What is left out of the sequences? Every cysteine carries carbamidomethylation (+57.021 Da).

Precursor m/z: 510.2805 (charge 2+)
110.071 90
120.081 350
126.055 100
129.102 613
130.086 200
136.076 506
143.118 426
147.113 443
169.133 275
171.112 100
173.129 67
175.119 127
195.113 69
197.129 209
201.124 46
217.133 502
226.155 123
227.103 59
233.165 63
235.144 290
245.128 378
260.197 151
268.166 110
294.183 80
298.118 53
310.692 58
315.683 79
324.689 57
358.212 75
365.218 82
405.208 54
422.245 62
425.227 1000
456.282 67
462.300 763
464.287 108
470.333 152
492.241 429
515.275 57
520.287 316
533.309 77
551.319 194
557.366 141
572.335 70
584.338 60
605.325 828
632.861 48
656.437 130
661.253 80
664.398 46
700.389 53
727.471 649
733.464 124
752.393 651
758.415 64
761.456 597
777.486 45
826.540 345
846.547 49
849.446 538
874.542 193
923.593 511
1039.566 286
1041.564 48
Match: GLPFLSTER
Estimated probability: 99%
Molecular formula: C46H74N12O14
Error: +1.7 ppm
Explained intensity: 32%
Bond coverage: 6 of 8
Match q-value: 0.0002
Identified fragments: 120.081 immonium F; 143.118 a2; 171.112 b2; 175.119 y1; 268.166 b3; 358.212 int LPF; 405.208 y3; 425.227 y7^2; 492.241 y4; 605.325 y5; 752.393 y6; 849.446 y7

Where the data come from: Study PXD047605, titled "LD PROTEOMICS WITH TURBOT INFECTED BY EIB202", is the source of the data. Source organism: Scophthalmus maximus. Sample details: material: liver lipid droplets; time: 48 hours post-injection; treatment: PBS injection (control). The proteins were cleaved with trypsin. Fragment spectra were generated by HCD and measured on Q Exactive HF.